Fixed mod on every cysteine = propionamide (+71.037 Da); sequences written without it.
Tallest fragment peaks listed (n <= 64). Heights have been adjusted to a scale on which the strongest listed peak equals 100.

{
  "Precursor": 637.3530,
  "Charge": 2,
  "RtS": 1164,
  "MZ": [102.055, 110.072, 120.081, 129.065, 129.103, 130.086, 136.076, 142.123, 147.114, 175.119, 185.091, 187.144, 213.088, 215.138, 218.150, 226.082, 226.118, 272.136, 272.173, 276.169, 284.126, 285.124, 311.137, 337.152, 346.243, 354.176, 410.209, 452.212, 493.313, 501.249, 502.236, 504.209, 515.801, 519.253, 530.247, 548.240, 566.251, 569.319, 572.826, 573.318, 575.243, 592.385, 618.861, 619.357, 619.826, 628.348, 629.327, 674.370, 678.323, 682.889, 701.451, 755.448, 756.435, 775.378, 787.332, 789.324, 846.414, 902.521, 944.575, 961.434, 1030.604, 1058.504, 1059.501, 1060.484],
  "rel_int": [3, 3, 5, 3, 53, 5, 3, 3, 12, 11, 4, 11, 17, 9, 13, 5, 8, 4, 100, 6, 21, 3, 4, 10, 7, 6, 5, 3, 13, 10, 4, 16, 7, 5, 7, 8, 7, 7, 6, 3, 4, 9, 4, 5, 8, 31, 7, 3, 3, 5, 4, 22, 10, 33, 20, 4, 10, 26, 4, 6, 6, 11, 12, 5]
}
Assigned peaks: 147.114: y1 | 218.150: y2 | 346.243: y3 | 493.313: y4 | 592.385: y5 | 755.448: y6 | 902.521: y7 | 1030.604: y8 | 515.801: y8(2+) | 572.826: y9(2+) | 519.253: b4 | 129.103: y1-18 | 130.086: y1-17 | 226.082: b2-18 | 354.176: b3-18 | 501.249: b4-18 | 502.236: b4-17 | 102.055: a1 | 628.348: parent-18(2+) | 410.209: int FYV | 120.081: Imm-F | 136.076: Imm-Y
Call: ENKFYVFKAK [99%]
Modifications: none
Elemental formula: C62H92N14O15
Theoretical neutral mass: 1272.6867 Da
Measured neutral mass: 1272.691 Da

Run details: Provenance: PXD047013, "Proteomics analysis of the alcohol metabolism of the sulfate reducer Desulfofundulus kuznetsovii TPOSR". Source species: Desulfofundulus sp. TPOSR. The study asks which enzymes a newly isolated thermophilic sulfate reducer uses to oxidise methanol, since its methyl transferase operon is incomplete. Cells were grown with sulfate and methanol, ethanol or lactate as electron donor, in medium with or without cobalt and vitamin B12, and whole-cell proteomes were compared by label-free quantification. Sample conditions: strain: TPOSR (DSM 110707); genome: GCF_011393055.1; material: cells; treatment: lactate (20 mM) as electron donor; time: mid-exponential phase. Digestion enzyme: trypsin. The instrument was Orbitrap Exploris 480, and the fragmentation method was HCD.